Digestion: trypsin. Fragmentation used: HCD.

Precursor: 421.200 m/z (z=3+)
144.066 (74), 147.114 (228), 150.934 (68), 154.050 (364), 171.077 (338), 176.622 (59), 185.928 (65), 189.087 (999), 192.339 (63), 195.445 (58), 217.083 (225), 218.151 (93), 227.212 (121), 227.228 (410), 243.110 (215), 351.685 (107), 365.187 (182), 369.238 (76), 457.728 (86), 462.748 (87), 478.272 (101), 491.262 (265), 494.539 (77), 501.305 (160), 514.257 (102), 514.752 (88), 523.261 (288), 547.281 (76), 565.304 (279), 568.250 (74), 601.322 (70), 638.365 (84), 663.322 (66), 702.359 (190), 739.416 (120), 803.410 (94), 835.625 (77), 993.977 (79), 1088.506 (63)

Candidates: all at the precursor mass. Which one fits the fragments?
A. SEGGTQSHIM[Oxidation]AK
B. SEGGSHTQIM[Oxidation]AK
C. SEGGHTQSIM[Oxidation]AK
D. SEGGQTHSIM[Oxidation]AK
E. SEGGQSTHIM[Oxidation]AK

D

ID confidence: firm, 99%
Peak identities:
m/z 147.114: y1 +K
m/z 218.151: y2 +A
m/z 365.187: y3 +M[Oxidation]
m/z 478.272: y4 +I
m/z 565.304: y5 +S
m/z 702.359: y6 +H
m/z 351.685: y6++
m/z 803.410: y7 +T
m/z 523.261: y10++ +GGQ
m/z 217.083: b2 +SE
m/z 501.305: y5-CH4SO
m/z 638.365: y6-CH4SO
m/z 739.416: y7-CH4SO
m/z 457.728: y8-NH3++
m/z 491.262: y10-CH4SO++
m/z 514.257: y10-H2O++
m/z 514.752: y10-NH3++
m/z 189.087: a2
m/z 243.110: int(GGQ)